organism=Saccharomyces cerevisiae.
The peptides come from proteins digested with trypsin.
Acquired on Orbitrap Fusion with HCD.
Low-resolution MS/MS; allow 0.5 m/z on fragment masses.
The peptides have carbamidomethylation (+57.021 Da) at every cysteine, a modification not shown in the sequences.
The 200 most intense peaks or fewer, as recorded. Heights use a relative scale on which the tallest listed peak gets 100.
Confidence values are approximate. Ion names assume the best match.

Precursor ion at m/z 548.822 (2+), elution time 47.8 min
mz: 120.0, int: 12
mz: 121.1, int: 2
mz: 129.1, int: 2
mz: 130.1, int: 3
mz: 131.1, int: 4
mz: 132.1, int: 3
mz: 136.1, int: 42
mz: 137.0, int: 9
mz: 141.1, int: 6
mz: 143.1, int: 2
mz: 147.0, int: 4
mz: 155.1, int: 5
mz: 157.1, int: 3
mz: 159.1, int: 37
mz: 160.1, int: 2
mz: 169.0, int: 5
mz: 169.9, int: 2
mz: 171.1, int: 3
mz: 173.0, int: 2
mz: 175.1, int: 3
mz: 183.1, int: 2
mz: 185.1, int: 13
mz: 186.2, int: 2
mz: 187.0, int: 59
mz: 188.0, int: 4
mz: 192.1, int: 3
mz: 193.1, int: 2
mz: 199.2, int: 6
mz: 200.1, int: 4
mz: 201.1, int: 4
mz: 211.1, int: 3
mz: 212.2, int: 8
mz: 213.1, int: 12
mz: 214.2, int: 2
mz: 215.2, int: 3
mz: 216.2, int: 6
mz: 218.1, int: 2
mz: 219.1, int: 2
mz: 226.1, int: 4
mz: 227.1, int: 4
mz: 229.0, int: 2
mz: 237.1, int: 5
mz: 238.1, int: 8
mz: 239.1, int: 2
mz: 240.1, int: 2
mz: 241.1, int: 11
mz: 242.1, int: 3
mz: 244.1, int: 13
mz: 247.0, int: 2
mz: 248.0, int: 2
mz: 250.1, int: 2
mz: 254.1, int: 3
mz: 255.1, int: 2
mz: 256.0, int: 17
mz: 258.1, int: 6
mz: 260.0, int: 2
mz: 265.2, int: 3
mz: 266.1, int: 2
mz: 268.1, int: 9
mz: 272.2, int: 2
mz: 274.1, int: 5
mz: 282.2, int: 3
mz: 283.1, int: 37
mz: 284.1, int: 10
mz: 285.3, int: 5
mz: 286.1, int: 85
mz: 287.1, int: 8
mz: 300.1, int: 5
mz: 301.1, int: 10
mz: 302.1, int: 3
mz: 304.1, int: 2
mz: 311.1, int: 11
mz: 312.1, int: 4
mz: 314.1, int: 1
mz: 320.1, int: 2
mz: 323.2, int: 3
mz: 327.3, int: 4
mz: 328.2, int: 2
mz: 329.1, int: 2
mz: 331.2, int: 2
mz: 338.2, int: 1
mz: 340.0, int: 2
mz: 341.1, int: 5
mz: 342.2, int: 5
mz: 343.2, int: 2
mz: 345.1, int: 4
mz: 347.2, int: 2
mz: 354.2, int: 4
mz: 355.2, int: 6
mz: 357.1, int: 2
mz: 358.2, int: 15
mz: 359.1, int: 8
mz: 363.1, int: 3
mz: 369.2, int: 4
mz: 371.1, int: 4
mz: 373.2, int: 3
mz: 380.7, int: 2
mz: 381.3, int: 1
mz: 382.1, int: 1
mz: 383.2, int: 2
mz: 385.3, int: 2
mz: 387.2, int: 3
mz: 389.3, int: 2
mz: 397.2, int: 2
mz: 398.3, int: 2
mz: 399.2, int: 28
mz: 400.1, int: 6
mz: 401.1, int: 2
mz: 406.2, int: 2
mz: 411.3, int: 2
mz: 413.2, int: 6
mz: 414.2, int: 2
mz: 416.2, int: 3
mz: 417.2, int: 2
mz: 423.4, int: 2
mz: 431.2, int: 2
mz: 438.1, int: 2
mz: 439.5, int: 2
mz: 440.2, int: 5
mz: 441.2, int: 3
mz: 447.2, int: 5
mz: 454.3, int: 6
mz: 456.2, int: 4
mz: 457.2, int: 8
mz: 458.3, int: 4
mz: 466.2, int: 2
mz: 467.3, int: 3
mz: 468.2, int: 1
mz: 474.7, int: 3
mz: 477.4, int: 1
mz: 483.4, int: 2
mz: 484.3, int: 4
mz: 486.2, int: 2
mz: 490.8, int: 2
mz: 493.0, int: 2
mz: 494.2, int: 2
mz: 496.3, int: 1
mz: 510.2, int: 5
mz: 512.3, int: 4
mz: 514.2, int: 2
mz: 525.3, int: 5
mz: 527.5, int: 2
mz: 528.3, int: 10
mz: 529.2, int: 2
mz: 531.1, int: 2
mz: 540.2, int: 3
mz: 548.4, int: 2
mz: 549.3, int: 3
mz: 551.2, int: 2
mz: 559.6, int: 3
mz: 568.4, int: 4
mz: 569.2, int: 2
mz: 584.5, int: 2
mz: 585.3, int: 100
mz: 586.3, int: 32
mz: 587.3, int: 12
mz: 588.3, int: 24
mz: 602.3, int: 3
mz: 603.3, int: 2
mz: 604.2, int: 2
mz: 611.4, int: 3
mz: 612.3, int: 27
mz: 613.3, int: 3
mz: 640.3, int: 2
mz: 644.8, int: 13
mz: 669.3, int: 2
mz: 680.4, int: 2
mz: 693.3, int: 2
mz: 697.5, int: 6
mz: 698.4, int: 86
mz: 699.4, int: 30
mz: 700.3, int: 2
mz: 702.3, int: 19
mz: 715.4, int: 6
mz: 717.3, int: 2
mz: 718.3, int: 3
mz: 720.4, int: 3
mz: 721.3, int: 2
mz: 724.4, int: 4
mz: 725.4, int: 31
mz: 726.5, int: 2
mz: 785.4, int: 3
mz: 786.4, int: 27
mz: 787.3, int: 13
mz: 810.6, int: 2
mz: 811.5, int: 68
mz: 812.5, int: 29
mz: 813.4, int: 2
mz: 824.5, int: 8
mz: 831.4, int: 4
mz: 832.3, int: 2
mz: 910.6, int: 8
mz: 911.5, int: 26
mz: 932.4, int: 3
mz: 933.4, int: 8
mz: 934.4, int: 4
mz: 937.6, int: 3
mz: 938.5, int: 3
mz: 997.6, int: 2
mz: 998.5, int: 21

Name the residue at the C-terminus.
K = lysine.

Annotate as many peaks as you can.
y1-17 130.1
y1 147.0
a2 159.1
b2-18 169.0
b2 187.0
y2-18 226.1
y2-17 227.1
y2 244.1
b3-18 268.1
y3-18 283.1
b3 286.1
y3 301.1
y4 358.2
b4 399.2
b4 isotope 400.1
y5-17 440.2
y5 457.2
a5 484.3
b5 512.3
y6 528.3
y6 isotope 529.2
y7 585.3
y7 isotope 586.3
a7 612.3
y8 698.4
y8 isotope 699.4
y9 811.5
y9 isotope 812.5
y10 910.6

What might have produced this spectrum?
DAVLLGAVGGPK (0.99)

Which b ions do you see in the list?
b2, b3, b4 and b5.